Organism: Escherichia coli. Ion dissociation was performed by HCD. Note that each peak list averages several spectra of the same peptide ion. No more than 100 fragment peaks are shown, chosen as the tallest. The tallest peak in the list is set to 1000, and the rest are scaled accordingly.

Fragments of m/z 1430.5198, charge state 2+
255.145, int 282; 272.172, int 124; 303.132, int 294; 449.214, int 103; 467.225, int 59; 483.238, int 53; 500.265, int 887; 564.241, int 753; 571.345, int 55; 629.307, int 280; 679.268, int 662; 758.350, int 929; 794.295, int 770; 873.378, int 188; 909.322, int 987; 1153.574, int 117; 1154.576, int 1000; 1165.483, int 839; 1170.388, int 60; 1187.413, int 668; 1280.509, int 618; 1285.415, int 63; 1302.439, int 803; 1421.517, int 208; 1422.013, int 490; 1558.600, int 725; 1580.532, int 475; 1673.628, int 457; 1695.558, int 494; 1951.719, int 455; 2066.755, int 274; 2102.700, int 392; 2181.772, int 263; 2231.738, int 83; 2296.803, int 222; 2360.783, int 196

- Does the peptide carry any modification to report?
  None to report.

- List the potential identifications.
  1) RYEDDDDYDDYDDYEDEEPMPR - 99%

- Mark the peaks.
  y2 272.172; y4 500.265; y5 629.307; y6 758.350; y7 873.378; y9 1165.483; y10 1280.509; y12 1558.600; y13 1673.628; y15 1951.719; y16 2066.755; y17 2181.772; y18 2296.803; b3 449.214; b4 564.241; b5 679.268; b6 794.295; b7 909.322; b9 1187.413; b10 1302.439; b12 1580.532; b13 1695.558; b16 2102.700; b17 2231.738; b18 2360.783; y2-NH3 255.145; y4-NH3 483.238; b9-NH3 1170.388; b10-NH3 1285.415; precursor-H2O²⁺ 1421.517; precursor-NH3²⁺ 1422.013